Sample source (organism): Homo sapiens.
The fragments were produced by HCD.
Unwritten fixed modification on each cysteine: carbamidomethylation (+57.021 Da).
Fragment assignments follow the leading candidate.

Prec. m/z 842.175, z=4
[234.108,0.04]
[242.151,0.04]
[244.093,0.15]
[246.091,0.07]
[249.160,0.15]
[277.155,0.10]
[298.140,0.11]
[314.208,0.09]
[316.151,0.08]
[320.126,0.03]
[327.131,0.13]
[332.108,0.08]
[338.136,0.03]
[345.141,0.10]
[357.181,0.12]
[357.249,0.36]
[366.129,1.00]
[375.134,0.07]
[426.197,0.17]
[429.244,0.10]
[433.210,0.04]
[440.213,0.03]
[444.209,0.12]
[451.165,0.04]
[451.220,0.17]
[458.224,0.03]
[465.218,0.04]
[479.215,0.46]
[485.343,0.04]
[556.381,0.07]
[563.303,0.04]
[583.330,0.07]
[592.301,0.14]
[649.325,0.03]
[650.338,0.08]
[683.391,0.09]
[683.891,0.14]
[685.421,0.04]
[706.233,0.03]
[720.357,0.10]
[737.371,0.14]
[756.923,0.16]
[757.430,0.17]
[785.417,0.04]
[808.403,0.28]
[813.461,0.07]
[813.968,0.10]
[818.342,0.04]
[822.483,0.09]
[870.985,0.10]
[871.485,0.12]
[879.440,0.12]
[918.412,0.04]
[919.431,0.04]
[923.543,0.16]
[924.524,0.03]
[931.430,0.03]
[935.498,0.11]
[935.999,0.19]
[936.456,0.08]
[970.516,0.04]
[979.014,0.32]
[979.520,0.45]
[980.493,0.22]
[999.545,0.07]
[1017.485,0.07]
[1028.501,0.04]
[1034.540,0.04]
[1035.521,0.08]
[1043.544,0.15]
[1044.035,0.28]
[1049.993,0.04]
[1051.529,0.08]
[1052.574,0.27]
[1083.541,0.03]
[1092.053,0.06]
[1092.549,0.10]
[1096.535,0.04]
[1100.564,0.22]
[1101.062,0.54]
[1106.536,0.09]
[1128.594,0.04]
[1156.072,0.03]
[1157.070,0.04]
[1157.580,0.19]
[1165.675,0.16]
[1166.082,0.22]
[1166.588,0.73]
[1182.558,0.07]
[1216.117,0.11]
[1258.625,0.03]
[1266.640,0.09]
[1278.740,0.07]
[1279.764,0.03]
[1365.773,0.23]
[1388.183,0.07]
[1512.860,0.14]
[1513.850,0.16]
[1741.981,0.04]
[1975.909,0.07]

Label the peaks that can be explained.
357.249 -> y3 +PLK, 485.343 -> y4 +K, 556.381 -> y5 +A, 685.421 -> y6 +E, 822.483 -> y7 +H, 923.543 -> y8 +T, 1052.574 -> y9 +E, 1165.675 -> y10 +I, 583.330 -> y10^2+, 1278.740 -> y11 +L, 1365.773 -> y12 +S, 683.391 -> y12^2+, 1512.860 -> y13 +F, 756.923 -> y13^2+, 813.461 -> y14^2+ +L, 870.985 -> y15^2+ +D, 935.498 -> y16^2+ +E, 979.014 -> y17^2+ +S, 1043.544 -> y18^2+ +E, 1100.564 -> y19^2+ +N, 1166.082 -> y20^2+ +M, 366.129 -> b3 +SDY, 479.215 -> b4 +I, 592.301 -> b5 +I, 649.325 -> b6 +G, 720.357 -> b7 +A, 970.516 -> y17-NH3^2+, 1034.540 -> y18-H2O^2+, 1092.053 -> y19-NH3^2+, 1157.070 -> y20-H2O^2+, 1157.580 -> y20-NH3^2+, 918.412 -> b9-H2O, 1017.485 -> b10-H2O, 338.136 -> a3, 451.220 -> a4, 242.151 -> int. IGA, 244.093 -> int. NE, 246.091 -> int. MN, 249.160 -> int. YI-CO, 277.155 -> int. YI, 298.140 -> int. DTV-H2O, 314.208 -> int. SLI, 316.151 -> int. DTV, 332.108 -> int. SED, 345.141 -> int. GADT, 375.134 -> int. MNE, 683.891 -> y12^2+ M+1, 757.430 -> y13^2+ M+1, 813.968 -> y14^2+ M+1, 871.485 -> y15^2+ M+1, 935.999 -> y16^2+ M+1, 979.520 -> y17^2+ M+1, 1092.549 -> y19-NH3^2+ M+1, 1101.062 -> y19^2+ M+1

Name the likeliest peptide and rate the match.
SDYIIGADTVMNESEDLFSLIETHEAKPLK, 90%

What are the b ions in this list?
b3, b4, b5, b6 and b7.

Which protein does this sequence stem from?
Golgi reassembly-stacking protein 2 (GORASP2, Q9H8Y8), residues 133 to 162.

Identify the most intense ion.
Ion: b3. m/z: 366.129. Corresponds to the first 3 residues (SDY), charge 1+.